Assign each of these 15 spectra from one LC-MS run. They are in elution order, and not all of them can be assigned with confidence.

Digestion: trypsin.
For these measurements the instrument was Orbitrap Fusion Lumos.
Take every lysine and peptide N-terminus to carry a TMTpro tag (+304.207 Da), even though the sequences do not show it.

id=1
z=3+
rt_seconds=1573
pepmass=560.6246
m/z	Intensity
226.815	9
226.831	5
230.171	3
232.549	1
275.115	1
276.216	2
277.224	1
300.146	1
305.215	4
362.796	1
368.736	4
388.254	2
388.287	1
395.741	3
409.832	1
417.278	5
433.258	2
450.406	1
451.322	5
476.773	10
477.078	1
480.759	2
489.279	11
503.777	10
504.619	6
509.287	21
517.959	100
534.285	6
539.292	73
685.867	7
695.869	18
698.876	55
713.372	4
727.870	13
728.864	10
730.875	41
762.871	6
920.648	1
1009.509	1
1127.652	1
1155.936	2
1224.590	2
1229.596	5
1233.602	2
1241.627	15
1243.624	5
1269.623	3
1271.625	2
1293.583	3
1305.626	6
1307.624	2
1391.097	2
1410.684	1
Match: M(ox)M(ox)ESEREK
Probability: 90%
Identified fragments: intact tag 305.22; y3²⁺ 368.74; y4²⁺ 433.26; y1 451.32; y5²⁺ 476.77; precursor-CH4SO³⁺ 539.29

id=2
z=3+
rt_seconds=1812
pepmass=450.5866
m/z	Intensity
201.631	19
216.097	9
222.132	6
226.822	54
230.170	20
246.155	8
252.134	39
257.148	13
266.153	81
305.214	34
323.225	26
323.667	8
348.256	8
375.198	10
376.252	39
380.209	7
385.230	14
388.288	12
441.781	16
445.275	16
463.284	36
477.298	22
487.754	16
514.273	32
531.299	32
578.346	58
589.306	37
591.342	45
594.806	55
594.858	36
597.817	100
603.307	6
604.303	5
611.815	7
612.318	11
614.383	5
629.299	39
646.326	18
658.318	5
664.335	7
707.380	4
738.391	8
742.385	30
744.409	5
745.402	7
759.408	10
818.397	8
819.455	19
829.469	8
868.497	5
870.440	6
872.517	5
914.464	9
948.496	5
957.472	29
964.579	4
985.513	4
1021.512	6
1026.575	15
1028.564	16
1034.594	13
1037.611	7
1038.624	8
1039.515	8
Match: ASQLDEARR
Probability: 99%
Identified fragments: y3²⁺ 201.63; internal SQ 216.10; y4-H2O²⁺ 257.15; y4²⁺ 266.15; intact tag 305.21; y5²⁺ 323.67; a1 348.26; b1 376.25; y6²⁺ 380.21; y3-NH3 385.23; b2-H2O 445.28; b2 463.28; y8²⁺ 487.75; y4-NH3 514.27; y4 531.30; b3 591.34; y5-NH3 629.30; y5 646.33; y6-NH3 742.39; y6 759.41; b5 819.46; y7-NH3 870.44; b6 948.50; y8-NH3 957.47

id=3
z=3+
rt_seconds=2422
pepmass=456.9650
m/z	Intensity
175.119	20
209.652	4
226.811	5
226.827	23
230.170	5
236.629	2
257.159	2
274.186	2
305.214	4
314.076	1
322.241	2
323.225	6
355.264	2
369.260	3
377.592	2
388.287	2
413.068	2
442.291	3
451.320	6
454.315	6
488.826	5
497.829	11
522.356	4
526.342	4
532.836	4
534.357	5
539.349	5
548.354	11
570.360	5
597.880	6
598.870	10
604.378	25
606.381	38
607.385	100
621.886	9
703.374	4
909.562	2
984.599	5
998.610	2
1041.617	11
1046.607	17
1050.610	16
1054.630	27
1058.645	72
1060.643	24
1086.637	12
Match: KLGSTVR
Probability: 90%
Identified fragments: y1 175.12; y2-NH3 257.16; y2 274.19; intact tag 305.21; b1²⁺ 369.26; b3²⁺ 454.32; b4-H2O²⁺ 488.83; b4²⁺ 497.83; b5-H2O²⁺ 539.35; b5²⁺ 548.35

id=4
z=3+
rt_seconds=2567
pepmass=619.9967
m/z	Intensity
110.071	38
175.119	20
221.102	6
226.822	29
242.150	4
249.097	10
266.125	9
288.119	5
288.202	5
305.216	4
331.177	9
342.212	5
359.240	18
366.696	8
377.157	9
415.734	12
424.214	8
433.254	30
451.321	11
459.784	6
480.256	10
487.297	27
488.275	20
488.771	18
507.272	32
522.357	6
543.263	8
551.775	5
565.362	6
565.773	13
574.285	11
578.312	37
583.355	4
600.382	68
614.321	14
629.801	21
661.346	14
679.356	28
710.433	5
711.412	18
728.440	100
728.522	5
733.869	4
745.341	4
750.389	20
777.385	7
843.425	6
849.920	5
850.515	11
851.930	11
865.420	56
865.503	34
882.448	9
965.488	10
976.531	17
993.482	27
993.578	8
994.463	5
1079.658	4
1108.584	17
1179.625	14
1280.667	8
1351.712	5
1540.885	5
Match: SDATADQHQLQALR
Probability: 99%
Identified fragments: H immonium 110.07; y1 175.12; internal QL 242.15; internal QH 266.13; internal DAT 288.12; y2 288.20; intact tag 305.22; y3-NH3 342.21; y3 359.24; y7²⁺ 433.25; y4 487.30; y8-NH3²⁺ 488.77; b2 507.27; b8²⁺ 565.77; b3 578.31; y5-NH3 583.36; y5 600.38; precursor-NH3³⁺ 614.32; b9²⁺ 629.80; b4-H2O 661.35; b4 679.36; y6-NH3 711.41; y6 728.44; y13²⁺ 733.87; b5 750.39; b12-NH3²⁺ 777.39; b6 865.42; y7 865.50; a7 965.49; y8-NH3 976.53; b7 993.48; y9 1108.58; y10 1179.63; y11 1280.67; y12 1351.71

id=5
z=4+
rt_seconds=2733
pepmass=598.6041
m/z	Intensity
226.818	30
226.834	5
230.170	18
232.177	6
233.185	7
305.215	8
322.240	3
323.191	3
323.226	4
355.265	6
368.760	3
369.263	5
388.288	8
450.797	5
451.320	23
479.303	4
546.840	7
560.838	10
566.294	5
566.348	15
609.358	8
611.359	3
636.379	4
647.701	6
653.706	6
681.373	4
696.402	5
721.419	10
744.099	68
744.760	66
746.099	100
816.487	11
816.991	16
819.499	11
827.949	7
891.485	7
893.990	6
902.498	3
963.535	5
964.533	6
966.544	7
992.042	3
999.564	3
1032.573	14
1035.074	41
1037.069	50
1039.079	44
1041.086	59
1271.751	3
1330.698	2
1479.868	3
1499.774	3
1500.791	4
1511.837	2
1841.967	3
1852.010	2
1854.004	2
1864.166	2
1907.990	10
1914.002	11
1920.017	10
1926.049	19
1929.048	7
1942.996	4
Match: KYGYTGKDDK
Probability: 90%
Identified fragments: intact tag 305.22; b1²⁺ 369.26; b2²⁺ 450.80; y1 451.32; b3²⁺ 479.30; b4²⁺ 560.84; y2 566.35; b8³⁺ 609.36; b5²⁺ 611.36; y6²⁺ 636.38; b9³⁺ 647.70; y3 681.37; y9²⁺ 827.95; y6 1271.75

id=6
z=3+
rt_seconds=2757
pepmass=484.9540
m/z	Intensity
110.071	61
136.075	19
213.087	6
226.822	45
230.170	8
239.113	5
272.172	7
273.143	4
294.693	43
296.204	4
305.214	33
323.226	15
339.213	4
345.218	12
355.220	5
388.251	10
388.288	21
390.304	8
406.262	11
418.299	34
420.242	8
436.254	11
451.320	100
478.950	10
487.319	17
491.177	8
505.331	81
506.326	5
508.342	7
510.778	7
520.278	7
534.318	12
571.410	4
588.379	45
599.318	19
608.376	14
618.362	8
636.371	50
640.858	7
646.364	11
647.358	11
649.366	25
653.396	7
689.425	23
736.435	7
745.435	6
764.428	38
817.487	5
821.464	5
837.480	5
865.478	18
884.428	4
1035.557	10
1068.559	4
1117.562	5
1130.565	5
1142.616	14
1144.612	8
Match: LSMQTHK
Probability: 99%
Identified fragments: H immonium 110.07; internal TH 239.11; y2²⁺ 294.69; intact tag 305.21; y3²⁺ 345.22; a1 390.30; b1 418.30; y1 451.32; precursor-H2O³⁺ 478.95; b2-H2O 487.32; b2 505.33; y2 588.38; a3 608.38; b3-H2O 618.36; b3 636.37; y3 689.43; a4 736.44; b4 764.43; y4 817.49; a5 837.48; b5 865.48; y6 1035.56

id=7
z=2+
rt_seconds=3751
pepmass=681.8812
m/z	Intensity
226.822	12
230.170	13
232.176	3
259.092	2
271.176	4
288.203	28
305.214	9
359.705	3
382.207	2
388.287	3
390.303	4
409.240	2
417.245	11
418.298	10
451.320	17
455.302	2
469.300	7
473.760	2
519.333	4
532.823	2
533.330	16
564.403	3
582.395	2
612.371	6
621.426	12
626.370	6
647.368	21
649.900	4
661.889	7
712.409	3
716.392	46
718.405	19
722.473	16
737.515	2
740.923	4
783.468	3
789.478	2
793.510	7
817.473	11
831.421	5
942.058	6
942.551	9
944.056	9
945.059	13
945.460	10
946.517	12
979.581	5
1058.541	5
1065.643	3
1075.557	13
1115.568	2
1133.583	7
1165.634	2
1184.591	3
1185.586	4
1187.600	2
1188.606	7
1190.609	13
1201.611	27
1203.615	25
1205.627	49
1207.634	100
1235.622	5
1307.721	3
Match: LNDAVEELR
Probability: 99%
Identified fragments: y2-NH3 271.18; y2 288.20; intact tag 305.21; a1 390.30; y3 417.25; b1 418.30; b3 647.37; y6 716.39; b4 718.41; a5 789.48; b5 817.47; y7 831.42; y8 945.46; b6 946.52; b7-NH3 1058.54; b7 1075.56
Another precursor seems to contribute: KAEQWATGLK, charge 3, m/z 682.08; its peaks: y1 451.32; y2 564.40; y3 621.43; y4 722.47; y5 793.51; y9 1307.72

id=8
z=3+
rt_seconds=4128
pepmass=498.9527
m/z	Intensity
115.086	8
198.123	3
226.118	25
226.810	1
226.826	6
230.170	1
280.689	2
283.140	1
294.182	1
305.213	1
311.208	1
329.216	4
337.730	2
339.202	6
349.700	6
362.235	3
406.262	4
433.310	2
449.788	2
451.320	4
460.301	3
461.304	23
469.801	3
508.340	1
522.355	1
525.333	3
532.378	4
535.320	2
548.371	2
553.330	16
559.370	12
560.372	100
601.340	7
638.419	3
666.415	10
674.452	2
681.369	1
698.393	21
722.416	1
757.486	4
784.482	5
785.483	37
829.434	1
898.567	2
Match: TFIMPGQQLR
Probability: 99%
Identified fragments: internal PGQ 283.14; intact tag 305.21; y6²⁺ 349.70; b1 406.26; a2 525.33; b2-H2O 535.32; b2 553.33; y5 601.34; a3 638.42; b3 666.42; y6-NH3 681.37; y6 698.39; y7 829.43

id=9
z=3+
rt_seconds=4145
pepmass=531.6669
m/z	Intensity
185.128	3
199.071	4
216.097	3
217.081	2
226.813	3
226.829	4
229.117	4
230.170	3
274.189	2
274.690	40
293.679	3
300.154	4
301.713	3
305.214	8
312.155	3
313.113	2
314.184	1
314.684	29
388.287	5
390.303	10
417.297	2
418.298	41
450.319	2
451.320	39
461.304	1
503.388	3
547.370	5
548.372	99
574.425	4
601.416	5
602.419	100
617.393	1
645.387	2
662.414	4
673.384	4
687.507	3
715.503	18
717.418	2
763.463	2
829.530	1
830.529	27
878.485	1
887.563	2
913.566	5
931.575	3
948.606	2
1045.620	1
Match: IIAIDTNPK
Probability: 99%
Identified fragments: internal IA 185.13; internal DT-H2O 199.07; internal TN 216.10; internal DT 217.08; internal ID 229.12; y2²⁺ 274.69; internal AID 300.15; intact tag 305.21; a1 390.30; b1 418.30; y1 451.32; a2 503.39; y2 548.37; a3 574.43; b3 602.42; y3-NH3 645.39; y3 662.41; a4 687.51; b4 715.50; y4 763.46; b5 830.53; y5 878.49; b6-H2O 913.57; b6 931.58; b7 1045.62

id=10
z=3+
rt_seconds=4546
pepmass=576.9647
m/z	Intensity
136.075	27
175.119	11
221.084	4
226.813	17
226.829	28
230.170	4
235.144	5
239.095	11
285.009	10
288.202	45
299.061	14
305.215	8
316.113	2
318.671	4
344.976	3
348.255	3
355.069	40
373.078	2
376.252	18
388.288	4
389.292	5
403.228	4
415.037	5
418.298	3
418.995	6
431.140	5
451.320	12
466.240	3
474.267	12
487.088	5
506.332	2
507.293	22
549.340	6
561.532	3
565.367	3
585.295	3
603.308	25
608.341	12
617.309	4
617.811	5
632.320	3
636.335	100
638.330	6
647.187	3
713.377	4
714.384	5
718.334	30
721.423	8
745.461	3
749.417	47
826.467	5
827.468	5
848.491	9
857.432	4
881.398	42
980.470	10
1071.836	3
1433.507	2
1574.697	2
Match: AMEIVYDEADLR
Probability: 99%
Identified fragments: Y immonium 136.08; y1 175.12; y2 288.20; intact tag 305.22; internal DEA 316.11; a1 348.26; b1 376.25; y3 403.23; internal DEAD 431.14; y4 474.27; b2 507.29; y5-H2O 585.30; y5 603.31; a3 608.34; b3 636.34; y6 718.33; a4 721.42; b4 749.42; b5 848.49; y7 881.40; y8 980.47

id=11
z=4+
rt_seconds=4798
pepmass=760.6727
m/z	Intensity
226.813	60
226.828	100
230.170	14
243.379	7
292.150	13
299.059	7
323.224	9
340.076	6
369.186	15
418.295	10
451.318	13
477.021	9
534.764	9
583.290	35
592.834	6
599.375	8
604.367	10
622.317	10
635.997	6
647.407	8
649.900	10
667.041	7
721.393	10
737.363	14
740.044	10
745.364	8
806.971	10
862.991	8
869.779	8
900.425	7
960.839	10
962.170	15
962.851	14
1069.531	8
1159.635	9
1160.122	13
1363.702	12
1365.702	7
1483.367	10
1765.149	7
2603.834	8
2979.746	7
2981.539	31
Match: M(ox)MPGYVSVLESNLTAQDKK
Probability: 45%
Runners-up: MM(ox)PGYVSVLESNLTAQDKK [45%]
Identified fragments for the first candidate: y1 451.32; b2 583.29; y5²⁺ 599.38; y6²⁺ 649.90; b4 737.36; y9²⁺ 806.97; y10-NH3²⁺ 862.99; b5 900.43

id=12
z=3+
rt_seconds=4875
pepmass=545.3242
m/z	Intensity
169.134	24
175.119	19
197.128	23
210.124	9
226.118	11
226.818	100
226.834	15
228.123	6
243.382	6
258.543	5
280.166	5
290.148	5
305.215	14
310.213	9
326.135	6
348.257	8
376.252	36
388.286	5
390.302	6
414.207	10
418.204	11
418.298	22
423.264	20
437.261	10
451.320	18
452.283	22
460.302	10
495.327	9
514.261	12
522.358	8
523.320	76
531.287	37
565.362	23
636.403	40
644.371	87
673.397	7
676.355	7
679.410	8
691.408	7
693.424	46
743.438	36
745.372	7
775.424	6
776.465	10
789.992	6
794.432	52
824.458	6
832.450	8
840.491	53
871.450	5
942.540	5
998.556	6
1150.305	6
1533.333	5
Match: AFLGTPVILQDR
Probability: 99%
Identified fragments: internal PV-CO 169.13; y1 175.12; internal PV 197.13; y2 290.15; intact tag 305.22; internal PVI 310.21; a1 348.26; b1 376.25; y3 418.20; a2 495.33; y4-NH3 514.26; b2 523.32; y4 531.29; b3 636.40; y5 644.37; b4 693.42; y6 743.44; b5-H2O 776.47; y7 840.49; y9 998.56

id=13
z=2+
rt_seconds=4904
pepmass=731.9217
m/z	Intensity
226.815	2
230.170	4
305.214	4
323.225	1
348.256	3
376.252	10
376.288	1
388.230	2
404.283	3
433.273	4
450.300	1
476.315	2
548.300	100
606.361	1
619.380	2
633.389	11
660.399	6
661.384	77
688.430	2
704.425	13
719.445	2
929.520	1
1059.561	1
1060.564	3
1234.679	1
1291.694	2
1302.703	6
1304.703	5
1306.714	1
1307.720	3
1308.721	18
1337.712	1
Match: VMALINEAAAR
Probability: 90%
Identified fragments: intact tag 305.21; a1 376.29; y4 388.23; b1 404.28; b3 606.36; b4 719.45; y10 1059.56

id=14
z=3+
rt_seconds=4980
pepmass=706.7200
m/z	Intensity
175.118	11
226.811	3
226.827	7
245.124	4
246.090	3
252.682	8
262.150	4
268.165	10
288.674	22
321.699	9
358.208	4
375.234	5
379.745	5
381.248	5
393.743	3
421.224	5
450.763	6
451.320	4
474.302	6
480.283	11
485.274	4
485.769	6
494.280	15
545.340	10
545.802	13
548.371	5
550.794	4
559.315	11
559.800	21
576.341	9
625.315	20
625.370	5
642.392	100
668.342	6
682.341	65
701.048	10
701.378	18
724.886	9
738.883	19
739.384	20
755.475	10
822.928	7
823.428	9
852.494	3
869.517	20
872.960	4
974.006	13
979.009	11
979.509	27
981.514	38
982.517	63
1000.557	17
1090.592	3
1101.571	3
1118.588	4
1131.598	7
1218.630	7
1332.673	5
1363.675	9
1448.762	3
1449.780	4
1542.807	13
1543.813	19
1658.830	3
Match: RDPLNSMMNIPAVLSR
Probability: 99%
Identified fragments: y1 175.12; y2-NH3 245.12; internal MN 246.09; y2 262.15; internal PAV 268.17; b2²⁺ 288.67; y6²⁺ 321.70; y3-NH3 358.21; y3 375.23; internal IPAV 381.25; b4²⁺ 393.74; b5²⁺ 450.76; y4 474.30; b6-H2O²⁺ 485.27; b6-NH3²⁺ 485.77; b6²⁺ 494.28; y5 545.34; b7-H2O²⁺ 550.79; b2-NH3 559.32; b7²⁺ 559.80; b2 576.34; b8²⁺ 625.32; y6-NH3 625.37; y6 642.39; b9²⁺ 682.34; precursor-NH3³⁺ 701.05; precursor-NH3³⁺ M+1 701.38; b10²⁺ 738.88; b10²⁺ M+1 739.38; y7 755.48; b12²⁺ 822.93; b12²⁺ M+1 823.43; y8-NH3 852.49; y8 869.52; y9 1000.56; a7 1090.59; b7-NH3 1101.57; b7 1118.59; y10 1131.60; y11 1218.63; y12 1332.67; b9 1363.68; y14 1542.81; y14 M+1 1543.81

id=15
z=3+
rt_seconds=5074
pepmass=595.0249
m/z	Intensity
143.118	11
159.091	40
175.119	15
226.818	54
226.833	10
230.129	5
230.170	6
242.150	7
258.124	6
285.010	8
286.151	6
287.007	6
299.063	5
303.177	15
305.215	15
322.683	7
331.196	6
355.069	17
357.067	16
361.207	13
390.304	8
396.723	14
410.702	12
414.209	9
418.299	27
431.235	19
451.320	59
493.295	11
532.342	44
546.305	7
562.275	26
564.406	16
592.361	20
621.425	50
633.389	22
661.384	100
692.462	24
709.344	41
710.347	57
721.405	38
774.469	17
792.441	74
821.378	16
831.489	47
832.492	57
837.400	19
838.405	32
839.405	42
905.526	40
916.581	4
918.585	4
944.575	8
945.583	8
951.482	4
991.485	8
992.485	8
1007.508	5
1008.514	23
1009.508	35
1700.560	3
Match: STVEAIWAGIK
Probability: 99%
Identified fragments: W immonium 159.09; internal AGI 242.15; intact tag 305.22; y1 451.32; b2 493.30; y2 564.41; b3 592.36; y3 621.43; y4 692.46; b4 721.41; b5 792.44; b6 905.53
Another precursor seems to contribute: LNELGLQFMQGAR, charge 3, m/z 594.33; its peaks: y1 175.12; y3 303.18; y4 431.24; b2 532.34; y5 562.28; b3 661.38; y6 709.34; b4 774.47; b5 831.49; y7 837.40; b6 944.58; y9 1007.51